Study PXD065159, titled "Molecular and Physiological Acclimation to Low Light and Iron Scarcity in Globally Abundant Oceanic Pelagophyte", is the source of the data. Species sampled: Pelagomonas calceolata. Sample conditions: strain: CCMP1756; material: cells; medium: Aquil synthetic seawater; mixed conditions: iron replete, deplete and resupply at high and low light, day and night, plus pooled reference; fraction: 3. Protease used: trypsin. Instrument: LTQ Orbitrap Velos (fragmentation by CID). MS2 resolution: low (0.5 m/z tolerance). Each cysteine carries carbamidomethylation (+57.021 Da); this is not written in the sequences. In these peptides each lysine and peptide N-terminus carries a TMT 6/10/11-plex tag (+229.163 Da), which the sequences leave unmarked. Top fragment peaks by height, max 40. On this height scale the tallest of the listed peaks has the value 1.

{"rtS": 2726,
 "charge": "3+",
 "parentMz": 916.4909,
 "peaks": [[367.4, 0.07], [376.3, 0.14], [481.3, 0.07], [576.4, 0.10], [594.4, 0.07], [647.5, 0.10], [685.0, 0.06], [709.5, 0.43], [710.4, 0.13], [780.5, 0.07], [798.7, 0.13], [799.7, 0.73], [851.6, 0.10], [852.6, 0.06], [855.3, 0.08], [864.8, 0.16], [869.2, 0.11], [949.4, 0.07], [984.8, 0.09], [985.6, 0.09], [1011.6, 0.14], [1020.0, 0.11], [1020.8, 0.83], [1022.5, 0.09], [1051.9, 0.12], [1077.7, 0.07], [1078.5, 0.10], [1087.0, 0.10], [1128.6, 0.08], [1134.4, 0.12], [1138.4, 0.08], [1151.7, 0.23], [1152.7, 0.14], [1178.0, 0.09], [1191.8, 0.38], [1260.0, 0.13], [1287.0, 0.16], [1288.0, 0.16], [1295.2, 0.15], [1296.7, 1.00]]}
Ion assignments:
376.3 → y1 +K
647.5 → y4 +ATV
851.6 → y6 +GF
1011.6 → y7 +C
685.0 → y8²⁺ +K
984.8 → y14²⁺
1020.0 → y15²⁺ +A
1134.4 → y17²⁺ +LD
367.4 → b1 +H
481.3 → b2 +N
594.4 → b3 +L
709.5 → b4 +D
780.5 → b5 +A
1022.5 → b8 +GAN
1151.7 → b9 +E
869.2 → b12²⁺ +PMK
949.4 → b13²⁺ +C
1087.0 → b16²⁺ +GFA
710.4 → b4+i
852.6 → y6+i
1152.7 → b9+i
Putative IDs: {"HNLDAGANEPMKCGFATVK": 0.99}
Mods: only the fixed ones; Mass error: +0.2 ppm; Matched intensity: 35%; Order not fixed by the main ion series: G6-N8, P10-M11, G14-F15, T17-V18